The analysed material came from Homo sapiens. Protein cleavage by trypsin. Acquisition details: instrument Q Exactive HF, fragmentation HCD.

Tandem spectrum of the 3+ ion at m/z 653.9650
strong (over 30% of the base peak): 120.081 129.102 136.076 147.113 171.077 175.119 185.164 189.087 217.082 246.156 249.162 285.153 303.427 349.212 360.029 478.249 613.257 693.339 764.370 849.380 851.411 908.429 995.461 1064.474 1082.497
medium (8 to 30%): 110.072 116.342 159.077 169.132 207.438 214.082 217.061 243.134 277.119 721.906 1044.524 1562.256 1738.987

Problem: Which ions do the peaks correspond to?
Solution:
* 147.113 = y1 +K
* 349.212 = y3 +TT
* 478.249 = y4 +E
* 693.339 = y6 +NT
* 764.370 = y7 +A
* 851.411 = y8 +S
* 908.429 = y9 +G
* 995.461 = y10 +S
* 1082.497 = y11 +S
* 217.082 = b2 +SE
* 129.102 = y1-18
* 1064.474 = y11-18
* 189.087 = a2
* 159.077 = internal-SA
* 243.134 = internal-LE
* 277.119 = internal-EF
* 285.153 = internal-NGL
* 120.081 = immonium F

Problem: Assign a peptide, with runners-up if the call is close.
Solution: {"SENGLEFTSSGSANTETTK": "99%"}